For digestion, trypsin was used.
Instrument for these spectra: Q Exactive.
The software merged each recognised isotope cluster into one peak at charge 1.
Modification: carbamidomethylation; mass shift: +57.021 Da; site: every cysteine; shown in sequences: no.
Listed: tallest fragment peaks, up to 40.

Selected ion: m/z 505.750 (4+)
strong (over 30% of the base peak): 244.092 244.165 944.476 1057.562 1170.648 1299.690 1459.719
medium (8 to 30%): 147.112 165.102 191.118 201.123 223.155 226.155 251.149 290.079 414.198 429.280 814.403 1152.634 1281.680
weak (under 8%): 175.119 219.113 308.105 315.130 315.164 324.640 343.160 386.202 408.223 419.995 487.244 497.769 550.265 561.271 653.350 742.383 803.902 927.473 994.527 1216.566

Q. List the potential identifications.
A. GGEVAFCELLEDRN(deam)GKPK 95%

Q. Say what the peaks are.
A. 147.112 (y1), 191.118 (internal AF-28), 219.113 (internal AF), 226.155 (y2-18), 244.092 (b3), 244.165 (y2), 290.079 (internal CE), 308.105 (internal FC), 315.164 (a4), 343.160 (b4), 386.202 (a5), 408.223 (y7(2+)), 414.198 (b5), 429.280 (y4), 487.244 (y12(3+)), 561.271 (b6), 803.902 (y13(2+)), 944.476 (y8), 1057.562 (y9), 1152.634 (y10-18), 1170.648 (y10), 1281.680 (y11-18), 1299.690 (y11), 1459.719 (y12)

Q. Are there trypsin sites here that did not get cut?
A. 1, after R13.

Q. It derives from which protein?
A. RRM domain-containing protein (sup-46, Q9XVS2), residues 69 to 86.

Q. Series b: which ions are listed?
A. b3, b4, b5 and b6.